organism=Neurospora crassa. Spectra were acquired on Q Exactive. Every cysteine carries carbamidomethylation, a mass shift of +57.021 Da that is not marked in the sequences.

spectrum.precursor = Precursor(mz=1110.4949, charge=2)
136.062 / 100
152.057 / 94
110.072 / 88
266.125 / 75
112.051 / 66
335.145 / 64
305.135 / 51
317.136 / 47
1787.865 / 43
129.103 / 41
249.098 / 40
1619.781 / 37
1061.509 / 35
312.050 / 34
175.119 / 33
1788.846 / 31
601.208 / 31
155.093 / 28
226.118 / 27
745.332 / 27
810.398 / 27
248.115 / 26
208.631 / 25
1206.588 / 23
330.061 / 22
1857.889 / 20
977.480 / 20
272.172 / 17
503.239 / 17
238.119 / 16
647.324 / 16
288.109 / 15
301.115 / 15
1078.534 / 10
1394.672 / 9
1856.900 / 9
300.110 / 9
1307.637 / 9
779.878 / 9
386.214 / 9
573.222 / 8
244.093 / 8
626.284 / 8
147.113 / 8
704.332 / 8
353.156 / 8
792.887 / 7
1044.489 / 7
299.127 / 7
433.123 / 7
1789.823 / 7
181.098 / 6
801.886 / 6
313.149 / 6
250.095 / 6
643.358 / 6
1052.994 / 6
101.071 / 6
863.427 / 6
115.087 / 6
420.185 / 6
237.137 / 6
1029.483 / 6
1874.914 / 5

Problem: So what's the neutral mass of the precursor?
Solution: Using (m/z − 1.00728) × 2, the mass is 2218.975 Da.

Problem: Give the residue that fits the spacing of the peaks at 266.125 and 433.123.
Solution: The separation is 166.998, consistent with serine (S) with phosphorylation at residue mass 166.998.

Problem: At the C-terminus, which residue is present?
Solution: Arginine, R.

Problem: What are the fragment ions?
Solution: imm. Q = 101.07, imm. H = 110.07, y1 = 175.12, int. PQ = 226.12, b2-H2O = 248.12, b2-NH3 = 249.10, b2 = 266.13, y2 = 272.17, int. PQS = 313.15, b3-H3PO4 = 335.15, y4 = 386.21, b3 = 433.12, b5-H3PO4 = 503.24, a5 = 573.22, b5 = 601.21, y7 = 643.36, y18-NH3(2+) = 801.89, y18(2+) = 810.40, y11 = 977.48, b11-H3PO4 = 1044.49, prec-H3PO4(2+) = 1061.51, y12 = 1078.53, y14 = 1206.59, y15 = 1307.64, y16 = 1394.67, y18 = 1619.78, y20 = 1787.87, y20+i = 1788.85, y20+2i = 1789.82, y21-H3PO4 = 1856.90, y21-H3PO4+i = 1857.89

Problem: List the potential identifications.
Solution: HQS[Phospho]PAPQSTGATGGGYGSLGGPR
ID confidence: 0.99
Also possible: none in contention

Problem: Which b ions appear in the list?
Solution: b2, b3 and b5.